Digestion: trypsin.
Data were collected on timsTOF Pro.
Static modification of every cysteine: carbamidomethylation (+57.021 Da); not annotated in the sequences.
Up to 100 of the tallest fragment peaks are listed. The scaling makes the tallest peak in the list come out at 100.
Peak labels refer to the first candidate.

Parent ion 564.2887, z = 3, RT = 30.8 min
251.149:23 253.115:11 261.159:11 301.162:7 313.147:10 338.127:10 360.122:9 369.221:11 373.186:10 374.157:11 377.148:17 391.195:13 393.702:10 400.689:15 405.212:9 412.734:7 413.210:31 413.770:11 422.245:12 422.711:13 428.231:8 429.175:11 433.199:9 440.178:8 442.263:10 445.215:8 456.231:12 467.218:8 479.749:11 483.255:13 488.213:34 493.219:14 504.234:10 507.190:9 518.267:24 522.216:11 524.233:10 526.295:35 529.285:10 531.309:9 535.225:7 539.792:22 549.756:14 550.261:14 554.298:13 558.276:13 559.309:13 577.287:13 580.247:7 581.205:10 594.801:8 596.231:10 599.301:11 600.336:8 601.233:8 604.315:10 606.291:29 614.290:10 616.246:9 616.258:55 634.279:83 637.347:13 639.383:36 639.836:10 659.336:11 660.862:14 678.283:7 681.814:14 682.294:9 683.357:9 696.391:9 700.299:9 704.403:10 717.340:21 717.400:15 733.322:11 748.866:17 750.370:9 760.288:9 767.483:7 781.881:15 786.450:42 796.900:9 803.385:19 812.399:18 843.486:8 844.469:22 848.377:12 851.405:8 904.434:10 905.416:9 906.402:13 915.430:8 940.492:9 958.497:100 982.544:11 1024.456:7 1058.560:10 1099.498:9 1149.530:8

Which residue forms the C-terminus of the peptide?
Lysine, symbol K.

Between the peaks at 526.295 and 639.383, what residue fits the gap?
The peaks are 113.088 apart, matching leucine or isoleucine (L/I) with residue mass 113.084.

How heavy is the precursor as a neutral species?
Neutral mass = 3 × (m/z − 1.00728) = 1689.844 Da.

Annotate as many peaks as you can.
413.210,y3
526.295,y4
639.383,y5
786.450,y6
843.486,y7
422.245,y7^2
958.497,y8
479.749,y8^2
529.285,y9^2
781.881,y13^2
391.195,b3
634.279,b5
848.377,b7
905.416,b8
940.492,y8-H2O
373.186,b3-H2O
488.213,b4-NH3
606.291,a5
558.276,p-H2O^3
377.148,int. FDN

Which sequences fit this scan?
KFDNEVN(+0.98)GFLLHEK 0.98

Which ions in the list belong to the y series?
y3, y4, y5, y6, y7, y8, y9 and y13.

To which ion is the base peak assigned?
At m/z 958.497: y8, corresponding to the last 8 residues (NGFLLHEK), charge 1+.